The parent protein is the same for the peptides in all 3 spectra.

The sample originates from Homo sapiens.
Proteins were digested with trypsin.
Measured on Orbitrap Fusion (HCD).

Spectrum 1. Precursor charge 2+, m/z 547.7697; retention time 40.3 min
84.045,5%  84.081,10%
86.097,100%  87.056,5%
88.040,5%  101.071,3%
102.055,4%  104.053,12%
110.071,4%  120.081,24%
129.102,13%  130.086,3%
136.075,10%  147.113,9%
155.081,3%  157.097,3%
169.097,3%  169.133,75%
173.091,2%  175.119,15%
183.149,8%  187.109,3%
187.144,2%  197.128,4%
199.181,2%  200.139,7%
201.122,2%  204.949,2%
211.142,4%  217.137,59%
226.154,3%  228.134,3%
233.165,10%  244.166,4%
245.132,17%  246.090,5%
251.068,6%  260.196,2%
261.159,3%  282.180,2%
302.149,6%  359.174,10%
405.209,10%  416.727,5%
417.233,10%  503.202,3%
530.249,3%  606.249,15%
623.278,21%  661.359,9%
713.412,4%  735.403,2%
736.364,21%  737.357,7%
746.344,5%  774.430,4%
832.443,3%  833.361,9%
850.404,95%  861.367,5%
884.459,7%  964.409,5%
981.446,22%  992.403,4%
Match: LMNLW(diox)TER 90%
Ions assigned: 84.045 = imm(E-H2O) | 86.097 = imm(L/I) | 87.056 = imm(N) | 102.055 = imm(E) | 104.053 = imm(M) | 175.119 = y1 | 200.139 = int(NL-CO) | 217.137 = a2 | 228.134 = int(NL) | 245.132 = b2 | 246.090 = int(MN) | 359.174 = b3 | 405.209 = y3 | 606.249 = y4-NH3 | 623.278 = y4 | 736.364 = y5 | 850.404 = y6 | 981.446 = y7

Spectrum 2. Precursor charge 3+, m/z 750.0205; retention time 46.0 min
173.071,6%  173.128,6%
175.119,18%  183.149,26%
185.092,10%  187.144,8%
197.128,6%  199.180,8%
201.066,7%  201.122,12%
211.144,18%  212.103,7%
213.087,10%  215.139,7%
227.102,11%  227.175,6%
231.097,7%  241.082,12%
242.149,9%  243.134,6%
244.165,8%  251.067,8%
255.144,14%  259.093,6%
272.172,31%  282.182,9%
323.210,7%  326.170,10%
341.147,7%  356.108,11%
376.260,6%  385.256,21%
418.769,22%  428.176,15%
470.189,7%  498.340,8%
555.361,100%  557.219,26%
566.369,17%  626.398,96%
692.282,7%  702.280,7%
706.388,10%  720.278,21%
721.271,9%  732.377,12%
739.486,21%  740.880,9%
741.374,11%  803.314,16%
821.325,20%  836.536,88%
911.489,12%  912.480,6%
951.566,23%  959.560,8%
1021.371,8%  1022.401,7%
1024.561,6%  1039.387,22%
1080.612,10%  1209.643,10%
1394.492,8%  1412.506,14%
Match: SPNEEYTW(diox)EEDPLAGIIPR 90%
Ions assigned: 175.119 = y1 | 183.149 = int(PL-CO) | 185.092 = b2 | 199.180 = int(II-CO) | 211.144 = int(PL) | 212.103 = int(PN) | 213.087 = int(DP) | 227.175 = int(II) | 231.097 = int(EE-CO) | 241.082 = int(EE-H2O) | 242.149 = int(LAG) | 255.144 = y2-NH3 | 259.093 = int(EE) | 272.172 = y2 | 282.182 = int(PLA) | 326.170 = int(DPL) | 341.147 = int(PNE) | 385.256 = y3 | 418.769 = y8²⁺ | 428.176 = b4 | 470.189 = int(PNEE) | 498.340 = y4 | 555.361 = y5 | 557.219 = b5 | 626.398 = y6 | 702.280 = b6-H2O | 720.278 = b6 | 739.486 = y7 | 803.314 = b7-H2O | 821.325 = b7 | 836.536 = y8 | 951.566 = y9 | 1021.371 = b8-H2O | 1039.387 = b8 | 1080.612 = y10 | 1209.643 = y11 | 1394.492 = b11-H2O | 1412.506 = b11

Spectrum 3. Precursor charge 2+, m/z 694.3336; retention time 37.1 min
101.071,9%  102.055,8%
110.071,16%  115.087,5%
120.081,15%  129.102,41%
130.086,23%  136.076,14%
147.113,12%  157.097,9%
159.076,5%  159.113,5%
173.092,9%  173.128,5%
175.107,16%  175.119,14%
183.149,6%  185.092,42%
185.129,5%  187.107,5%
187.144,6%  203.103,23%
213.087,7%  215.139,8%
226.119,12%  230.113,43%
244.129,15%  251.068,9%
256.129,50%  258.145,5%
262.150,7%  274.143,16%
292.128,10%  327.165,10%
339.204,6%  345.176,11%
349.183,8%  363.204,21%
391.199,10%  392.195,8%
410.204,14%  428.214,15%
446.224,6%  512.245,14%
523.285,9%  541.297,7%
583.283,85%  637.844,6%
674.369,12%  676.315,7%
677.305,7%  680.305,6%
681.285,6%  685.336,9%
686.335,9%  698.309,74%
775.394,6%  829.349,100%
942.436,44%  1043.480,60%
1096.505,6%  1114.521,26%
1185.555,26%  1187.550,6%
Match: TTAATLMN(deam)AYSSR 99%
Ions assigned: 136.076 = imm(Y) | 173.092 = int(TA) | 175.107 = a2 | 175.119 = y1 | 185.092 = b2-H2O | 187.144 = int(TL-CO) | 203.103 = b2 | 215.139 = int(TL) | 226.119 = int(TAA-H2O) | 244.129 = int(TAA) | 256.129 = b3-H2O | 262.150 = y2 | 274.143 = b3 | 327.165 = b4-H2O | 345.176 = b4 | 349.183 = y3 | 428.214 = b5-H2O | 446.224 = b5 | 512.245 = y4 | 541.297 = b6-H2O | 583.283 = y5 | 680.305 = y6-H2O | 681.285 = y6-NH3 | 698.309 = y6 | 829.349 = y7 | 942.436 = y8 | 1043.480 = y9 | 1096.505 = y10-H2O | 1114.521 = y10 | 1185.555 = y11

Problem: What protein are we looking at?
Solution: Kinesin-like protein KIF11 (KIF11, P52732).

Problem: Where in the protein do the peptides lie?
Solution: SPNEEYTWEEDPLAGIIPR (120-138), TTAATLMNAYSSR (222-234), LMNLWTER (725-732).

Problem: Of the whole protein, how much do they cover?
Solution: Of 1056 residues, they cover 40 (4%).